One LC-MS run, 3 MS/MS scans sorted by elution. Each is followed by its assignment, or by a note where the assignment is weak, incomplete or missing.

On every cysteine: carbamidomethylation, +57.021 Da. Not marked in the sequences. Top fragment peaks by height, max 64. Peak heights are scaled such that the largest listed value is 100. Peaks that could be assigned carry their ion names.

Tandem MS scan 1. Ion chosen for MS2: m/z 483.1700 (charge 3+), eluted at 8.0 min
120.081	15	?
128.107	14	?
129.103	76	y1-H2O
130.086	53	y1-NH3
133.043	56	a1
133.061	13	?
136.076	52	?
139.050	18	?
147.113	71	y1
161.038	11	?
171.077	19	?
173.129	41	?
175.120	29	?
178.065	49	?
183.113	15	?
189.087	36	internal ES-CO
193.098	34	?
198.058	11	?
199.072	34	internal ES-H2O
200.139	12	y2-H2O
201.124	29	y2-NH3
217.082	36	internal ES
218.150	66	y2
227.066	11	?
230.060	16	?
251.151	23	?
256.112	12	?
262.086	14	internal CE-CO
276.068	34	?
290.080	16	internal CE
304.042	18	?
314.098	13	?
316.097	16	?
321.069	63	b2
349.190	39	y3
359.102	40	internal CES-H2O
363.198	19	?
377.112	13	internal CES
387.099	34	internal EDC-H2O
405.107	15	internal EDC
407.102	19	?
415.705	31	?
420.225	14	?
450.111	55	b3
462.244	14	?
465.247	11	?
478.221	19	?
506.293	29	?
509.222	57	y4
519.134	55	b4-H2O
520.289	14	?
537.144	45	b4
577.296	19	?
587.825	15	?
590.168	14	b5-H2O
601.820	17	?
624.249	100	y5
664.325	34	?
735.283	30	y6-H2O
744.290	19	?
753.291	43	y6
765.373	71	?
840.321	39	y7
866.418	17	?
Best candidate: CCESASEDCMAK, confident, 99%
Modified residues: only the fixed ones
Explained intensity: 58%
Backbone bonds with an ion: 10 of 11
Organism: Homo sapiens
Residues the ladder does not order: none

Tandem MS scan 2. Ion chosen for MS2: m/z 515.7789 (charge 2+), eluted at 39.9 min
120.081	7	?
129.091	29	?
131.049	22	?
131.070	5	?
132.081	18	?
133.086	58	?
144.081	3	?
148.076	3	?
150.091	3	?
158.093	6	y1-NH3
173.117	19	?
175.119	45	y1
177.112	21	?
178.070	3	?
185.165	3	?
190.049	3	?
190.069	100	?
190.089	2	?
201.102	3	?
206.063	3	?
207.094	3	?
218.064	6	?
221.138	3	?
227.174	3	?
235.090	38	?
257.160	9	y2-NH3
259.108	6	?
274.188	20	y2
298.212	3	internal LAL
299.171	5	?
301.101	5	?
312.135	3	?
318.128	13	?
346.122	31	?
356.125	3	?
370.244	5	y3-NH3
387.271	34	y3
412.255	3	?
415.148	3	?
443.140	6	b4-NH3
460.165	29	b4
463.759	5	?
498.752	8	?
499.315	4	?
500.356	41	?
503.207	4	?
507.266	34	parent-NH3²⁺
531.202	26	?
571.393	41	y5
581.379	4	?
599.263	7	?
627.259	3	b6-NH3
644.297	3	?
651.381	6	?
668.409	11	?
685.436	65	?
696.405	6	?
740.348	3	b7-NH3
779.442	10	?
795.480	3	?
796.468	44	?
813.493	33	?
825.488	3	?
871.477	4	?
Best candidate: QSDELALVR, tentative, 45%; or QSDEALLVR, doubtful, 5%; or anything else, tentative, 50%

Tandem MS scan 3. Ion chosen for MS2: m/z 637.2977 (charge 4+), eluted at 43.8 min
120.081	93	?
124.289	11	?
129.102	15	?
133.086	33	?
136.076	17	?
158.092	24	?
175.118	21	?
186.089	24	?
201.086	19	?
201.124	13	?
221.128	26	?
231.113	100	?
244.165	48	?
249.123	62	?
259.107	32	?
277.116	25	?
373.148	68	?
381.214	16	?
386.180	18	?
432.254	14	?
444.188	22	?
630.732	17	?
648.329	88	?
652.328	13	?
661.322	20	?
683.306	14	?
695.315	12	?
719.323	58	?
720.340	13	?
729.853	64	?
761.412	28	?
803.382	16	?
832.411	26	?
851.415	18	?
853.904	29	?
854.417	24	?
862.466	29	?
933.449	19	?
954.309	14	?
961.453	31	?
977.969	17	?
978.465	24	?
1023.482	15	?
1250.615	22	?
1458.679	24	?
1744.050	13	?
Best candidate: unidentified

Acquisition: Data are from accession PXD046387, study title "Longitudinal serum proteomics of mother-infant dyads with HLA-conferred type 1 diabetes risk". Organism of origin: Homo sapiens. Serum proteomes were profiled longitudinally in mother-infant dyads with HLA-conferred type 1 diabetes susceptibility, where infants were weaned to extensively hydrolyzed or regular infant formula. Maternal samples were taken in pregnancy, at delivery and postpartum, and infant samples from cord blood onward, to study feeding effects, dyad correlations and perinatal and age-related changes. Experimental condition: material: cord blood serum; clinical group: HLA-conferred type 1 diabetes risk; time: birth. Protein cleavage by trypsin. Mass spectrometer: Q Exactive HF. Fragmentation method: HCD.